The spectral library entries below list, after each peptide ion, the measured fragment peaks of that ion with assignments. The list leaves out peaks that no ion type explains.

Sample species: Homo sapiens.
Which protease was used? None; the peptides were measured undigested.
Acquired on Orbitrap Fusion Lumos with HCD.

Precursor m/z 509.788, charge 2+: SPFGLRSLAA
120.081[37%] Imm-F | 157.097[35%] a2 | 157.134[43%] LA-CO internal | 161.092[25%] y2 | 185.092[24%] b2 | 185.129[23%] LA internal
201.123[8%] SL internal | 217.136[36%] PF-CO internal | 245.130[15%] PF internal | 332.163[26%] b3 | 466.272[38%] y9 2+ | 630.394[10%] y6
687.415[73%] y7 | 830.490[9%] a8 | 834.484[100%] y8 | 858.479[15%] b8
Est. probability: 99%

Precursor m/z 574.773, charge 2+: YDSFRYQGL
120.081[11%] Imm-F | 132.102[10%] y1 | 136.076[77%] Imm-Y | 189.123[15%] y2 | 251.103[27%] a2 | 279.098[27%] b2
636.346[10%] y5 | 669.299[9%] b5 | 783.415[16%] y6 | 832.362[7%] b6 | 853.421[14%] y7-NH3 | 870.447[100%] y7
932.425[6%] a7 | 960.421[17%] b7 | 967.462[7%] y8-H2O | 968.452[11%] y8-NH3 | 985.474[53%] y8 | 1017.441[10%] b8
Est. probability: 99%